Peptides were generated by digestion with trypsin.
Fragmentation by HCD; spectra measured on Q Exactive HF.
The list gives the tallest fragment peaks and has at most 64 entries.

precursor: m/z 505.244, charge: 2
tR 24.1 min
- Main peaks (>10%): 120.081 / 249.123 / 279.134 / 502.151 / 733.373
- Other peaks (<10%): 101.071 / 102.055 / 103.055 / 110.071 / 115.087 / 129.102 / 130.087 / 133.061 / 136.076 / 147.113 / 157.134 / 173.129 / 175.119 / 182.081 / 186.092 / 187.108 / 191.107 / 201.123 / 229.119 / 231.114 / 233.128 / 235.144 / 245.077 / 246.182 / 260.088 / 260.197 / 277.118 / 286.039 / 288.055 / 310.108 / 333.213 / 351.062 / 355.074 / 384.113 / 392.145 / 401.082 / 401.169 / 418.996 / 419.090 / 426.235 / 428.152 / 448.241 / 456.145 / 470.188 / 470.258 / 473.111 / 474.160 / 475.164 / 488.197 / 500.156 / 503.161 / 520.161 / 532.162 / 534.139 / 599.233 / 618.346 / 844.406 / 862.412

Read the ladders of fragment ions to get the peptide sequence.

Precursor neutral mass is 1008.473 Da (m/z 505.244, charge state 2+).

The y series is read from the C-terminus and starts from water plus a proton (19.018):
y1 147.113: +128.095 = K
y2 246.182: +99.069 = V
y3 333.213: +87.031 = S
y4 448.241: +115.028 = D
y6 618.346: +170.105 = tentatively A + V, or G + L/I, order unknown
y7 733.373: +115.027 = D
y8 862.412: +129.039 = E
MH+ exceeds the last y ion by 147.07, corresponding to F

The b ladder begins at 1.007 (a proton) and is read from the N-terminus:
b2 277.118: +276.111 = tentatively E + F, order unknown
b3 392.145: +115.027 = D

So far the sequence reads FED[gap 170.105]DSVK, with masses in place of the unread parts.

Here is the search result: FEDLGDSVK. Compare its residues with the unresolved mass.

LG accounts for the 170.105 gap (calc. 170.106).
Calculated mass 1008.476 Da; observed 1008.473 Da.

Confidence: 99%
Fragment matches:
| m/z | ion |
|---|---|
| 120.08 | imm(F) |
| 249.12 | a2 |
| 733.37 | y7 |
| 862.41 | y8 |
| 277.12 | b2 |
| 147.11 | y1 |
| 201.12 | internal DL-CO |
| 618.35 | y6 |
| 333.21 | y3 |
| 129.10 | y1-H2O |
| 130.09 | y1-NH3 |
| 392.15 | b3 |
| 102.06 | imm(E) |
| 246.18 | y2 |
| 844.41 | y8-H2O |
| 229.12 | internal DL |
| 260.09 | internal GDS |
| 448.24 | y4 |
| 401.17 | internal DLGD |
| 187.11 | internal SV |
| 245.08 | internal ED |